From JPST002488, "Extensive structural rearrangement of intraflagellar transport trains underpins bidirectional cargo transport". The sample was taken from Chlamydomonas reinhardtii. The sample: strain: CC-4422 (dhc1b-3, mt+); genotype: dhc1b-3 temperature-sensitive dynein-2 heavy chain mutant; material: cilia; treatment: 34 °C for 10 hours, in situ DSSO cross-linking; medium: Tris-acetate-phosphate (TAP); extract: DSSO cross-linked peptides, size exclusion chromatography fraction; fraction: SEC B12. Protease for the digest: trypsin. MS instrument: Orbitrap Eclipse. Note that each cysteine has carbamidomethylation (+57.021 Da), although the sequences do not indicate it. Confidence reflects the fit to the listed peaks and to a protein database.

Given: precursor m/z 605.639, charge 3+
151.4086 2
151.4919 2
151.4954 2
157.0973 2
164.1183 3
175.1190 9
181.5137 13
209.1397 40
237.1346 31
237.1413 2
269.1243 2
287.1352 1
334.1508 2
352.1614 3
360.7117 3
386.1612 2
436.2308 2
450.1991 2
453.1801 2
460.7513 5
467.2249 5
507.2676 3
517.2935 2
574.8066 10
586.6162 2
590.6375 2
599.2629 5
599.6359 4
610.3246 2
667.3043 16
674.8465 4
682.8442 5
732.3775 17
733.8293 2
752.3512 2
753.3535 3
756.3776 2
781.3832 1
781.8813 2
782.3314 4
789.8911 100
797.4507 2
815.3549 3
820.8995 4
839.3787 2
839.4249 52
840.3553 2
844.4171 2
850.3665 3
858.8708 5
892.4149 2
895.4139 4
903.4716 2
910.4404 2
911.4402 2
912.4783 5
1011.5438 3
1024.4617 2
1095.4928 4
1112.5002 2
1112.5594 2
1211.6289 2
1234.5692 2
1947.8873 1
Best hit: HVDVIRAEIDAEYER, almost certain, 99%
Calculated monoisotopic mass: 1813.8959 Da | Bonds covered: 13 of 14 | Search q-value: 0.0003 | Protein match: Uncharacterized protein (CHLRE_04g230242v5, A0A2K3DUW3) | Position in protein: 109-123 | Species: Chlamydomonas reinhardtii | Stretches of unproven order: I5-R6
Fragment matches: 789.8911 y13^2, 839.4249 y14^2, 209.1397 a2, 237.1346 b2, 732.3775 y12^2, 667.3043 y5, 574.8066 b10^2, 175.1190 y1, 467.2249 y3, 460.7513 b8^2, 682.8442 y11^2, 782.3314 y6, 820.8995 b14^2, 599.6359 precursor-H2O^3, 674.8465 b12^2, 895.4139 y7, 1095.4928 y9, 352.1614 b3, 360.7117 b6^2, 1024.4617 y8, 610.3246 b11^2, 781.8813 y13-NH3^2 iso1, 1234.5692 y10-NH3, 517.2935 b9^2, 756.3776 b13^2, 450.1991 y3-NH3, 903.4716 b8-NH3, 781.3832 y13-NH3^2, 287.1352 y2-NH3